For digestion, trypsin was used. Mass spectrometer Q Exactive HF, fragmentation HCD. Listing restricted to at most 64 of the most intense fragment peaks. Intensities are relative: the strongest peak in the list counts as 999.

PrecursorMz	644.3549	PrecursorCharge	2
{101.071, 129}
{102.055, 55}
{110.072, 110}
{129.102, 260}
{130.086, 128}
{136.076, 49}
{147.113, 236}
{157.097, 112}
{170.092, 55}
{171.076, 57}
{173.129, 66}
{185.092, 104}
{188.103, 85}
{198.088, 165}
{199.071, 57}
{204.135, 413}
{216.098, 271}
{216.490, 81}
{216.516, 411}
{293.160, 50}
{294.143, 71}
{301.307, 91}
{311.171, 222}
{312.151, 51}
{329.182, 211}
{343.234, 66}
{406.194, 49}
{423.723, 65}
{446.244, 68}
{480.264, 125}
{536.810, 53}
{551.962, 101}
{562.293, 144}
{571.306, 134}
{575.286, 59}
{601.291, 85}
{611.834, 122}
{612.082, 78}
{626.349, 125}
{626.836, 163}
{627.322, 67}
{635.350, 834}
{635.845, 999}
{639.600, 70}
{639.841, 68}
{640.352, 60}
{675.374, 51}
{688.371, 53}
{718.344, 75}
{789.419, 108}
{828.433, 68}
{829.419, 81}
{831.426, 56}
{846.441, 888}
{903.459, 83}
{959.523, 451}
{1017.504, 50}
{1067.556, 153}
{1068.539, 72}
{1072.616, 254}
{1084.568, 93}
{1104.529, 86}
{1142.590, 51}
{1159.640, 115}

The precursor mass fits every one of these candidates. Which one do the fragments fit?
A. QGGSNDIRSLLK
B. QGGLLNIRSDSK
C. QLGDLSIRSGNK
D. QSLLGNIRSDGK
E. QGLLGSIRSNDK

(D)
Count the b and y ions that match: 3 for A, 3 for B, 3 for C, 17 for D and 3 for E.

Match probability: 0.99
Marked peaks:
- y1 +K, 147.11
- y2 +G, 204.14
- y4 +SD, 406.19
- y5 +R, 562.29
- y6 +I, 675.37
- y7 +N, 789.42
- y8 +G, 846.44
- y8²⁺, 423.72
- y9 +L, 959.52
- y9²⁺, 480.26
- y10 +L, 1072.62
- y10²⁺, 536.81
- y11 +S, 1159.64
- b2 +QS, 216.10
- b3 +L, 329.18
- b10, 1084.57
- b11²⁺ +G, 571.31
- y1-H2O, 129.10
- y1-NH3, 130.09
- y8-H2O, 828.43
- y8-NH3, 829.42
- b2-H2O, 198.09
- b2-NH3, 199.07
- b3-H2O, 311.17
- b3-NH3, 312.15
- b10-NH3, 1067.56
- a1, 101.07
- a2, 188.10
- precursor-H2O²⁺, 635.35
- precursor-NH3²⁺, 635.85